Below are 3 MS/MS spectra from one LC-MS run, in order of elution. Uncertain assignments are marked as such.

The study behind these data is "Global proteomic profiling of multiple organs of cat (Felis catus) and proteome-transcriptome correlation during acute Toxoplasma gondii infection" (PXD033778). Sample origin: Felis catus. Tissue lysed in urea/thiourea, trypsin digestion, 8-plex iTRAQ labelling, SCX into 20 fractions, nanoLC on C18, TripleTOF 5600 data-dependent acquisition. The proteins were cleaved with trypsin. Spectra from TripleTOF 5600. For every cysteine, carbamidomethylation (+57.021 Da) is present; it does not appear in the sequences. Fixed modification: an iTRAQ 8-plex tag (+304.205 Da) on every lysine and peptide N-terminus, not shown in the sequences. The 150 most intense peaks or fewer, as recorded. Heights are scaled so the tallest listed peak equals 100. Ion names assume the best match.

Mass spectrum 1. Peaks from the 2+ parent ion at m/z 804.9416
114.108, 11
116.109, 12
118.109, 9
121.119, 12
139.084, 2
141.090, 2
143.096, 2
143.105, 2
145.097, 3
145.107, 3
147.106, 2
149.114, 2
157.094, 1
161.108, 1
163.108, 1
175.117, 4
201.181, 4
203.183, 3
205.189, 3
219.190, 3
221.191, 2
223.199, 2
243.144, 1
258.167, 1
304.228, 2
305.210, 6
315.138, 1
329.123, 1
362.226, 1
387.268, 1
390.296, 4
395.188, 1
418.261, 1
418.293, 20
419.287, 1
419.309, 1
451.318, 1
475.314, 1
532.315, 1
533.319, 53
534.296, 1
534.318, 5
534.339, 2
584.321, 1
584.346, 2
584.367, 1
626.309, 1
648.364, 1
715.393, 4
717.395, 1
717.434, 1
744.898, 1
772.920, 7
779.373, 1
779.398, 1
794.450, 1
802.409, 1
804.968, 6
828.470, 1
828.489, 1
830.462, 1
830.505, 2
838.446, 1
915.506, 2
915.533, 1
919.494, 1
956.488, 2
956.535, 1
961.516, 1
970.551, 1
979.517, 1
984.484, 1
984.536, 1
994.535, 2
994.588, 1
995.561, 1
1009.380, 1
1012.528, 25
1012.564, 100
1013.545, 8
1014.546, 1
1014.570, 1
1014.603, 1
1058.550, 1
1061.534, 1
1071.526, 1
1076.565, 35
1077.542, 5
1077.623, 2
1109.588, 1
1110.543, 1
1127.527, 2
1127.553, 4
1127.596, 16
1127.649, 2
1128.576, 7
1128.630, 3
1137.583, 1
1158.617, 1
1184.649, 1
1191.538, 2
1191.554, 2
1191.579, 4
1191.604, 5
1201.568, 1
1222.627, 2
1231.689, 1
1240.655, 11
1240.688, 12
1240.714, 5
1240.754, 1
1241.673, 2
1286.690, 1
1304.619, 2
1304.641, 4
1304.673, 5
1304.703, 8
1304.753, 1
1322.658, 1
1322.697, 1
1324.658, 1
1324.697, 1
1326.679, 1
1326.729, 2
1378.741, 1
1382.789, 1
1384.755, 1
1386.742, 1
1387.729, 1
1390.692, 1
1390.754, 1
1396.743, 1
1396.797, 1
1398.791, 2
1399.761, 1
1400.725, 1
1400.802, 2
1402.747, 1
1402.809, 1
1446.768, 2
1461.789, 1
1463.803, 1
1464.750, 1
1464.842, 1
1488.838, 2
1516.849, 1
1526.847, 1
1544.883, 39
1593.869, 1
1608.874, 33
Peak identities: y1 175.117 | y3 387.268 | y4 534.296 | y7 779.398 | y9 979.517 | y10 1076.565 | y11 1191.579 | b1 418.293 | b2 533.319 | b4 717.395 | b5 830.505 | b6 961.516 | b9 1222.627 | y6-64 584.346 | y7-64 715.393 | y8-64 828.470 | y9-64 915.506 | y10-18 1058.550 | a1 390.296 | precursor 1608.874 | cleaved tag 305.210 | reporter ion 114.108 | reporter ion 116.109 | reporter ion 118.109 | reporter ion 121.119 | b2 isotope 534.318
First choice: IDPSIMGGM(ox)IVR
Estimated confidence: fair, 65%
Not ruled out: IDPSIM(ox)GGMIVR [speculative, 35%]
The site of the modification is ambiguous.

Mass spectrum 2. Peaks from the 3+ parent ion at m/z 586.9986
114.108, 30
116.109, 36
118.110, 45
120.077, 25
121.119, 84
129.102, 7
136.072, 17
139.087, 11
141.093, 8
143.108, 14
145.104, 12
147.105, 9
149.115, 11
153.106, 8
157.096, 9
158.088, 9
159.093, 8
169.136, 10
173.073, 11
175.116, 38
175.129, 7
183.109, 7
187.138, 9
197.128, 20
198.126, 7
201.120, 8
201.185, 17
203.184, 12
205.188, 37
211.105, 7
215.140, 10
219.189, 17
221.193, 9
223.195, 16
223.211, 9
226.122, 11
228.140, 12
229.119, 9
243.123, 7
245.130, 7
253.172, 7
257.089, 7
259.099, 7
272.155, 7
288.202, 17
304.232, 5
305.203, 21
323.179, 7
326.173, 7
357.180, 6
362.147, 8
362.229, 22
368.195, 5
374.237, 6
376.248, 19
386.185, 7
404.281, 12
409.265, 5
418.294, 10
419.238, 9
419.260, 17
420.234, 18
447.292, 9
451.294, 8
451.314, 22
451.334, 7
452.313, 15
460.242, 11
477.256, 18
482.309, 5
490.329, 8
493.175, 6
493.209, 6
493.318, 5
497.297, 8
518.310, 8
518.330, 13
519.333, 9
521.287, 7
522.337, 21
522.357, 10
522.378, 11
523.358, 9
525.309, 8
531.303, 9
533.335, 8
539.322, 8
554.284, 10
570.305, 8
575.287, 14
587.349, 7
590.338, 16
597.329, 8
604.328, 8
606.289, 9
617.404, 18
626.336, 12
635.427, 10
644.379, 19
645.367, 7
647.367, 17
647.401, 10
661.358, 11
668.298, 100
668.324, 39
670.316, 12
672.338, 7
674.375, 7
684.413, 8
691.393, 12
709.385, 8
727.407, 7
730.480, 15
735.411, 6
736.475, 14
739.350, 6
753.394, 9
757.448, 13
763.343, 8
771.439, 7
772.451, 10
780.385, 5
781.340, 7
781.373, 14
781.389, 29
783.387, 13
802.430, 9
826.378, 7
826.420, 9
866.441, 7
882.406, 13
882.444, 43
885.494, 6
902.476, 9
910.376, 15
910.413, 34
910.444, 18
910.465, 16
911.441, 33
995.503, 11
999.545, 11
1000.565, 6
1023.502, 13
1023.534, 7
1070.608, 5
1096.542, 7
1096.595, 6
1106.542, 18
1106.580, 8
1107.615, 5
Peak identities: y1 175.116 | y3 419.238 | y5 661.358 | y7 902.476 | y8 999.545 | b1 419.260 | b2 518.330 | b3 647.367 | a2 490.329 | reporter ion 114.108 | reporter ion 116.109 | reporter ion 118.110 | reporter ion 121.119 | b2 isotope 519.333
First choice: NVEIPQLNQLMR
Estimated confidence: good, 90%
Not ruled out: none

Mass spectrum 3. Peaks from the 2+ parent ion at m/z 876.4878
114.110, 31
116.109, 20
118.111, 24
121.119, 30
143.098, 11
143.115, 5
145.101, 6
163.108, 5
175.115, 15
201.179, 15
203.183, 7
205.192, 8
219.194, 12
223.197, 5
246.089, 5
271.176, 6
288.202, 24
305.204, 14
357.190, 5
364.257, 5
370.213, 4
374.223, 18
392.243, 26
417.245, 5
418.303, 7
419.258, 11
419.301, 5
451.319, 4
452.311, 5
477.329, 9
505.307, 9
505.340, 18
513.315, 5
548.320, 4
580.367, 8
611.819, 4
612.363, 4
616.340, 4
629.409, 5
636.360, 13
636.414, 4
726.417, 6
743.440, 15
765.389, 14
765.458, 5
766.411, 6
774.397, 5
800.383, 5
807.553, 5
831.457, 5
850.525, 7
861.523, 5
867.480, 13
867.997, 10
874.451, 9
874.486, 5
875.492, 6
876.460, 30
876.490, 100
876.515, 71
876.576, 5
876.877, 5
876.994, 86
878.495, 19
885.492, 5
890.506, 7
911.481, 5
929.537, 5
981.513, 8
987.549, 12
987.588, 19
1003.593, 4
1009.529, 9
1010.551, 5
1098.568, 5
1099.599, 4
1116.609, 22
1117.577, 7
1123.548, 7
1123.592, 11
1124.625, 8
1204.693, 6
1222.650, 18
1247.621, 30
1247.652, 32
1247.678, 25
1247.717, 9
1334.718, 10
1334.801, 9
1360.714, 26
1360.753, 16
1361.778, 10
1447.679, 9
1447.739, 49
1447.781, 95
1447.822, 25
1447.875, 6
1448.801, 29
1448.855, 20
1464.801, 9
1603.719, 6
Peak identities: y2 288.202 | y3 417.245 | y5 629.409 | y6 743.440 | y7 874.486 | y8 987.549 | y9 1116.609 | y10 1247.652 | y11 1360.714 | b1 392.243 | b3 636.360 | b5 878.495 | b6 1009.529 | b7 1123.592 | b8 1222.650 | b10 1464.801 | y2-17 271.176 | y5-17 612.363 | y6-17 726.417 | y9-17 1099.599 | b10-17 1447.739 | a2 477.329 | precursor-18(2+) 867.480 | precursor(2+) 876.490 | reporter ion 114.110 | reporter ion 116.109 | reporter ion 118.111 | reporter ion 121.119
First choice: SIMELMNVLELR
Estimated confidence: firm, 99%
Not ruled out: none